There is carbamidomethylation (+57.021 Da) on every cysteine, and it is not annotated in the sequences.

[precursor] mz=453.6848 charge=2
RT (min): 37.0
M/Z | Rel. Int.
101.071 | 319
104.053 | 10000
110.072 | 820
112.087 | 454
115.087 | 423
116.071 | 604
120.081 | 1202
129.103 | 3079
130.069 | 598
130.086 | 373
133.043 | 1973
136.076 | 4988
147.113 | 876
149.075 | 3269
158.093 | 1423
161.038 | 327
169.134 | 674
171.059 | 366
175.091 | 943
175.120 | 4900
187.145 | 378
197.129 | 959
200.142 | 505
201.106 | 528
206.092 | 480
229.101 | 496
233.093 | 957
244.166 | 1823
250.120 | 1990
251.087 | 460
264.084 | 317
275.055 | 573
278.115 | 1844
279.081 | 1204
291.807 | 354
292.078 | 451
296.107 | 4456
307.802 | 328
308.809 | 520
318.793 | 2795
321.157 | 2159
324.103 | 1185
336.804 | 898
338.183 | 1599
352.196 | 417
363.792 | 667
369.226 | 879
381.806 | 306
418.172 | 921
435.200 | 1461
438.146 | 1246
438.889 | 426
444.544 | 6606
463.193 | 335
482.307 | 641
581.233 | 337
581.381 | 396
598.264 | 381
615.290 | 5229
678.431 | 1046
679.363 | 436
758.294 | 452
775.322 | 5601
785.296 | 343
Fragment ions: y1 +R 175.120; y2 +Y 338.183; y4 +YN 615.290; y5 +C 775.322; b2 +MC 292.078; y1-NH3 158.093; y2-NH3 321.157; y3-NH3 435.200; y4-NH3 598.264; y5-NH3 758.294; a2 264.084; internal YN-CO 250.120; internal YN 278.115; internal CY-CO 296.107; internal CY 324.103; internal CYN 438.146; Imm-M 104.053; Imm-R-NH3 112.087; Imm-C(cam) 133.043; Imm-Y 136.076
Best candidate: MCYNYR
Conf.: strong, 90%
Modified residues: only the fixed ones
Chemical formula: C38H55N11O11S2
Calculated monoisotopic mass: 905.3524 Da
Cleavages seen: 4 of 5
Protein's organism: Homo sapiens
Stretches of unproven order: Y3-N4

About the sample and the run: The sample comes from Homo sapiens. Protease: trypsin. The fragments were produced by HCD.